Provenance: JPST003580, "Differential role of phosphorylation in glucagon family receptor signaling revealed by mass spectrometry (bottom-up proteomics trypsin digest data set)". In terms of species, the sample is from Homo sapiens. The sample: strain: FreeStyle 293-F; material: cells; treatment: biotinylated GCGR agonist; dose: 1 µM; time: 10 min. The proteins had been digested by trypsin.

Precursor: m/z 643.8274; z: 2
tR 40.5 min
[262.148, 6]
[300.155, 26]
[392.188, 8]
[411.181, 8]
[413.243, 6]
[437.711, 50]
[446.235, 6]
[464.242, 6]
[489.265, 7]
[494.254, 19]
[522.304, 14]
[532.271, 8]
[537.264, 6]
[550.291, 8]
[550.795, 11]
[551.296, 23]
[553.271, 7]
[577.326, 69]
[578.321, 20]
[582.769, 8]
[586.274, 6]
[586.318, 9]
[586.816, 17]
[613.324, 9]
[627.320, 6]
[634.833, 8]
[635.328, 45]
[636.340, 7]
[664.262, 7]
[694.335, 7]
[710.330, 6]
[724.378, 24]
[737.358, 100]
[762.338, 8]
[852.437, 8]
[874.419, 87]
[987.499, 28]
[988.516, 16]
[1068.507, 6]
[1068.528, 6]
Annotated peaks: 262.148 y2 | 464.242 y4 | 577.326 y5 | 737.358 y6 | 874.419 y7 | 437.711 y7++ | 987.499 y8 | 494.254 y8++ | 550.795 y9++ | 586.318 y10++ | 300.155 b3 | 413.243 b4 | 550.291 b5 | 710.330 b6 | 446.235 y4-H2O | 522.304 a5 | 634.833 precursor-H2O++ | 635.328 precursor-NH3++ | 411.181 internal LHC(cam)
Peptide: DALLHC(cam)LTTSR
Chance of being right: 99%
PTMs: carbamidomethylation on C6
Elemental formula: C53H91N17O18S
Monoisotopic mass: 1285.6449 Da
Protein's organism: Homo sapiens
Measured neutral mass: 1285.640 Da
Order taken from the database: S10-R11